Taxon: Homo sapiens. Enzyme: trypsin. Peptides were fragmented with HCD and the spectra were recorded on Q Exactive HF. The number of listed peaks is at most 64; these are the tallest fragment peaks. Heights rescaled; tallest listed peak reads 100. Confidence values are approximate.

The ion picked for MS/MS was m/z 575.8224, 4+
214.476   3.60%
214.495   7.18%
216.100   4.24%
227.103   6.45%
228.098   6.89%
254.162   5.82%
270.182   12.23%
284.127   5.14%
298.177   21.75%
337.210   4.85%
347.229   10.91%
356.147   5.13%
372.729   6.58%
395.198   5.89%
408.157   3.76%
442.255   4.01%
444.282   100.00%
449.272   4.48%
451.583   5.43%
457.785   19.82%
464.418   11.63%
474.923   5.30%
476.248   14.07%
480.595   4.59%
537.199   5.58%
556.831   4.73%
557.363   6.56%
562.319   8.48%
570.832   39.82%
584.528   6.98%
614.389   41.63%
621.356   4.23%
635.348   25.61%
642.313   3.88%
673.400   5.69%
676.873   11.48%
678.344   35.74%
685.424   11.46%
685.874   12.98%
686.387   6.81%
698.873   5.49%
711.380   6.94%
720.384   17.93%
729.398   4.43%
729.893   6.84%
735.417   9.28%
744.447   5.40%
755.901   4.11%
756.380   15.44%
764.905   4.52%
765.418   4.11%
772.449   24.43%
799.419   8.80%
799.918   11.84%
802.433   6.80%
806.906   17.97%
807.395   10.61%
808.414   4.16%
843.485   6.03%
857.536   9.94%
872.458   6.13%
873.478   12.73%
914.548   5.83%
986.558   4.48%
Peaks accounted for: 216.10 int(SAG), 227.10 int(PE), 254.16 int(PR), 270.18 int(PK[Lactyl]-CO), 298.18 int(PK[Lactyl]), 337.21 b(6)(2+), 347.23 y(2), 356.15 int(PEE), 372.73 b(7)(2+), 444.28 y(3), 449.27 b(9)-NH3(2+), 457.79 b(9)(2+), 557.36 y(4), 562.32 b(11)-NH3(2+), 570.83 b(11)(2+), 614.39 y(5), 635.35 b(12)(2+), 676.87 b(13)-H2O(2+), 685.42 y(6), 685.87 b(13)(2+), 720.38 b(14)-H2O(2+), 729.40 b(14)(2+), 729.89 b(14)(2+)+i, 744.45 b(7), 755.90 b(15)-H2O(2+), 764.91 b(15)(2+), 772.45 y(7), 799.42 b(16)-H2O(2+), 799.92 b(16)-NH3(2+), 808.41 b(16)(2+), 843.49 y(8), 857.54 b(8), 872.46 b(18)(2+), 914.55 b(9)
Hits:
1. KPRPPPALGPEETSASAGLPK[Lactyl]K, 0.70
Neutral mass: 2299.260 Da